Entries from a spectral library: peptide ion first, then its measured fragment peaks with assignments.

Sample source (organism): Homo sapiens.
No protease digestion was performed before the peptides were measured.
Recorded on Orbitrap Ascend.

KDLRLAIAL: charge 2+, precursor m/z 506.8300
110.071 / 5
120.081 / 7
129.103 / 5
132.102 / 24 y1
133.086 / 3
136.076 / 9
157.134 / 4
173.129 / 8
201.124 / 5
203.139 / 18 y2
209.103 / 3
219.134 / 29
229.118 / 3
243.135 / 3
245.186 / 5
294.146 / 3
311.172 / 7
332.683 / 3
340.709 / 5 b6-NH3++
354.157 / 5
372.167 / 9
384.741 / 5
389.704 / 4
391.767 / 11
424.256 / 4
427.209 / 4
432.769 / 4 b8-NH3++
450.288 / 3
488.139 / 7
539.283 / 3
567.398 / 4
583.263 / 5
638.436 / 3
653.304 / 9
654.332 / 5
656.445 / 4 y6
668.343 / 7
680.410 / 5 b6-NH3
682.332 / 30
697.436 / 26 b6
710.347 / 24
766.399 / 4
767.420 / 13
768.467 / 9
769.532 / 5 y7
777.404 / 3
782.524 / 5 a7
792.392 / 6
793.491 / 5 b7-NH3
795.414 / 24
809.415 / 15
810.521 / 42 b7
847.421 / 8
853.562 / 11 a8
864.439 / 12
864.531 / 3 b8-NH3
881.561 / 39 b8
882.449 / 9
884.558 / 20 y8
977.260 / 14
994.439 / 4
995.623 / 12
1012.464 / 27
1012.656 / 100 parent
Probability correct: 99%